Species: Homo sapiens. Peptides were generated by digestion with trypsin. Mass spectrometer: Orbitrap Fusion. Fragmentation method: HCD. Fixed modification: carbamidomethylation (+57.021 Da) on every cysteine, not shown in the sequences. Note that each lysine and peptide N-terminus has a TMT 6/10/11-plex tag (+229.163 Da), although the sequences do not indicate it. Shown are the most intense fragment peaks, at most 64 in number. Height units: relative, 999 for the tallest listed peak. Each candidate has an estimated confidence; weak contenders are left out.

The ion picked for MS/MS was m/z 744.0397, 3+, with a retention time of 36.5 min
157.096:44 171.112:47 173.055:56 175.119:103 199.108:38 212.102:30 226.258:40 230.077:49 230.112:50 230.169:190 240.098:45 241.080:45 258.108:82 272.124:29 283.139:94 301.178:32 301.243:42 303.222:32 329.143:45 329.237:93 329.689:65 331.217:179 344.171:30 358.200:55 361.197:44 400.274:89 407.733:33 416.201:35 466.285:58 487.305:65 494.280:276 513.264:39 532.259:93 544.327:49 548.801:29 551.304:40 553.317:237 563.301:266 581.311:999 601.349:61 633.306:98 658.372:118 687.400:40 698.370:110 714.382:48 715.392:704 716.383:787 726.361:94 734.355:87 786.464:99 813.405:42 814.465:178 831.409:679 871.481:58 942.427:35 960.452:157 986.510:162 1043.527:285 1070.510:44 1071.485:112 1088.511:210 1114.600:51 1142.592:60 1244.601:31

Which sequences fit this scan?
{"VASGGGGVGDGVQEPTTGNWR": "99%"}

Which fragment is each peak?
157.096 → int(GV)
171.112 → int(PT-28)
173.055 → int(GD)
175.119 → y1
199.108 → int(PT)
230.077 → int(GDG)
230.112 → int(QE-28)
230.169 → cleaved tag
240.098 → int(QE-18)
258.108 → int(QE)
272.124 → int(VGD)
301.243 → a1
329.143 → int(GVGD)
329.237 → b1
344.171 → y2-17
361.197 → y2
400.274 → b2
416.201 → y7^2
487.305 → b3
532.259 → y4
544.327 → b4
601.349 → b5
633.306 → y5
658.372 → b6
687.400 → a7
715.392 → b7
734.355 → y6
786.464 → a8
813.405 → y7-18
814.465 → b8
831.409 → y7
871.481 → b9
960.452 → y8
986.510 → b10
1043.527 → b11
1070.510 → y9-18
1071.485 → y9-17
1088.511 → y9
1114.600 → a12
1142.592 → b12
1244.601 → y11

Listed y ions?
y1, y2, y4, y5, y6, y7, y8, y9 and y11.

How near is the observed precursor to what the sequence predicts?
The error is -0.2 ppm, given a calculated m/z of 744.0398.

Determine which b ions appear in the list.
b1, b2, b3, b4, b5, b6, b7, b8, b9, b10, b11 and b12.

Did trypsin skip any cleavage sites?
None present.